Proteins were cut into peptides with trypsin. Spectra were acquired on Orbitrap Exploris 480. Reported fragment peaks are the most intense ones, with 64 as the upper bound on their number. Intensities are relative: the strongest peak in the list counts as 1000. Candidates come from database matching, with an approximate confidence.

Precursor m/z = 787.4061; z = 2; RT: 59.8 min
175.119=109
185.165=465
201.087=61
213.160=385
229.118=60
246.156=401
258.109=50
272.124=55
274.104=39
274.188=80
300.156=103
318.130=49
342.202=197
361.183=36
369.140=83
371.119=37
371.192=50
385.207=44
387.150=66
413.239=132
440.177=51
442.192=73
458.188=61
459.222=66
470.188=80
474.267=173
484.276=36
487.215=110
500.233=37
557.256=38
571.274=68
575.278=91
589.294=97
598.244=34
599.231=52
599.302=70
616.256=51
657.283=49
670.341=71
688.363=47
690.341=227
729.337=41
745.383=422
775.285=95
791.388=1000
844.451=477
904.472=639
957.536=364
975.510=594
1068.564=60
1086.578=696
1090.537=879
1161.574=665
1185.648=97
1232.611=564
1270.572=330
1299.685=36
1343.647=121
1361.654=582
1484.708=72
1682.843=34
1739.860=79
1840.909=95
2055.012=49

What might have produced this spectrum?
LVEAADAITTDLDAR
Reliability: near certain

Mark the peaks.
175.119 -> y1 | 246.156 -> y2 | 361.183 -> y3 | 474.267 -> y4 | 589.294 -> y5 | 690.341 -> y6 | 791.388 -> y7 | 904.472 -> y8 | 975.510 -> y9 | 1090.537 -> y10 | 1161.574 -> y11 | 1232.611 -> y12 | 1361.654 -> y13 | 213.160 -> b2 | 342.202 -> b3 | 413.239 -> b4 | 484.276 -> b5 | 599.302 -> b6 | 670.341 -> b7 | 1343.647 -> y13-H2O | 185.165 -> a2 | 201.087 -> internal EA | 229.118 -> internal VE | 258.109 -> internal AAD | 272.124 -> internal EAA | 300.156 -> internal VEA | 318.130 -> internal TTD | 371.192 -> internal VEAA | 387.150 -> internal EAAD